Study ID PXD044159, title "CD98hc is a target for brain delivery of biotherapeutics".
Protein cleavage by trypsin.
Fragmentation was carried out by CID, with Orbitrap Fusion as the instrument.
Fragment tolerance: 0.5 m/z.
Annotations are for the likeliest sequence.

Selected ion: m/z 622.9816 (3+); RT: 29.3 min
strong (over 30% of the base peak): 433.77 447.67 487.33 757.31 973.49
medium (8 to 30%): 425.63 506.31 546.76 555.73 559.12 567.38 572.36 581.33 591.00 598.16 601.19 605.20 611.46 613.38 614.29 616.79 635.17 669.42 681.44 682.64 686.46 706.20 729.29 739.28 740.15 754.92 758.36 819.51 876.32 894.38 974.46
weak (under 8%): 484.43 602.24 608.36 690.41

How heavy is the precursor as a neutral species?
Mass (neutral) 1865.923 Da, computed as (m/z − 1.00728) × 3.

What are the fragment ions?
447.67 is b6 2+ | 487.33 is y9 2+ | 506.31 is y4 | 555.73 is y10 2+ | 572.36 is b9-H2O 2+ | 581.33 is b9 2+ | 616.79 is b10 2+ | 635.17 is y5 | 681.44 is b11 2+ | 706.20 is y6 | 739.28 is b5-H2O | 754.92 is y14 2+ or b12 2+ | 757.31 is b5 | 758.36 is b5 13C | 819.51 is y7 | 876.32 is y8 or b6-H2O | 894.38 is b6 | 973.49 is y9 | 974.46 is y9 13C

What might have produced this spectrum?
[+229.1629]-ESSSHHPGIAEFPSR - 99%

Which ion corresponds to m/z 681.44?
At m/z 681.44: b11 2+, corresponding to the first 11 residues (ESSSHHPGIAE), charge 2+.

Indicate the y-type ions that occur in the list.
y4, y5, y6, y7, y9 and y10.